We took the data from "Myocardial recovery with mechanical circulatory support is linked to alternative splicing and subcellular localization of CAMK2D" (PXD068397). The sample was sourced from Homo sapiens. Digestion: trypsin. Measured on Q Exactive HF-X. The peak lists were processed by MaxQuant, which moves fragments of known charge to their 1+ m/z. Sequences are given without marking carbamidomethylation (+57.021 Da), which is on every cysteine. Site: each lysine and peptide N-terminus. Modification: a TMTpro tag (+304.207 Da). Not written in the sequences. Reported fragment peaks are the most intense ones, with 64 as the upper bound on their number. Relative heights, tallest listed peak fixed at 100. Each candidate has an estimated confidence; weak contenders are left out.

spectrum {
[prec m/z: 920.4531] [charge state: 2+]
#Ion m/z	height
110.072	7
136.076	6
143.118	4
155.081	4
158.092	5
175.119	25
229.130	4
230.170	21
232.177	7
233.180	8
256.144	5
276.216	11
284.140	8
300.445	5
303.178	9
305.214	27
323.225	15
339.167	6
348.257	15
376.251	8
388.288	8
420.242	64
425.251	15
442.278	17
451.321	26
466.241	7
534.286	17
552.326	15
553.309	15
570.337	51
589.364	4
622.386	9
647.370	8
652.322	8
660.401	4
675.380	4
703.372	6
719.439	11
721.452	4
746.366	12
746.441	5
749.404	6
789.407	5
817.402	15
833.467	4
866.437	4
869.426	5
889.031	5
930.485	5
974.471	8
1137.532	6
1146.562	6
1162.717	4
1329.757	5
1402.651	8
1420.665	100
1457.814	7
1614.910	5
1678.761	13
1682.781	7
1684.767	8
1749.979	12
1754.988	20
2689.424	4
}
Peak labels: 175.119: y1 +R | 442.278: y4 +PGL | 570.337: y5 +Q | 974.471: y8 +SW(+15.99)D | 1137.532: y9 +Y | 1420.665: y11 +PW | 420.242: b1 +D | 703.372: b3 +PW | 866.437: b4 +Y | 158.092: y1-NH3 | 425.251: y4-NH3 | 553.309: y5-NH3 | 869.426: y7-H2O | 1402.651: y11-H2O | 675.380: a3 | 155.081: int. PG | 256.144: int. PW-CO | 284.140: int. PW | 136.076: imm(Y) | 305.214: intact tag
Putative peptide: DPWYSW(+15.99)DQPGLR, favoured